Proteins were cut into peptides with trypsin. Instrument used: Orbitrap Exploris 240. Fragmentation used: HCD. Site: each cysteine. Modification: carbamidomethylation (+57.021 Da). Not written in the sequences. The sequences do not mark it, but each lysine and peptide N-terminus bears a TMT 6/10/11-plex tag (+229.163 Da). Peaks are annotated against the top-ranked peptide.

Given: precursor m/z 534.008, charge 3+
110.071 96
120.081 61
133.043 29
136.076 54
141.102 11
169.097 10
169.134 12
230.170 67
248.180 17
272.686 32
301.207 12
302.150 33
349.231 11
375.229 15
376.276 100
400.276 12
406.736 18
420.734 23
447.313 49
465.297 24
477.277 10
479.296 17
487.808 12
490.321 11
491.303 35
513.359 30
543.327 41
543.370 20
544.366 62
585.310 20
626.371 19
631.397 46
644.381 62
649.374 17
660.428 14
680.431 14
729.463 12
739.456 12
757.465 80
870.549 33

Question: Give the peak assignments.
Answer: {"376.276": "y1 +K", "447.313": "y2 +A", "544.366": "y3 +P", "272.686": "y3(2+)", "631.397": "y4 +S", "301.207": "b1 +A", "644.381": "b4 +IET", "757.465": "b5 +L", "870.549": "b6 +L", "626.371": "b4-H2O", "739.456": "b5-H2O", "141.102": "internal-PA-CO", "169.097": "internal-PA", "230.170": "tag ion"}

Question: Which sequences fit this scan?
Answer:
1. AIETLLVSPAK (confidence 99%)

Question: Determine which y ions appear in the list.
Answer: y1, y2, y3 and y4.

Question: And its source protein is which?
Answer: Nascent polypeptide-associated complex subunit alpha, muscle-specific form (Naca, P70670), residues 1852 to 1862.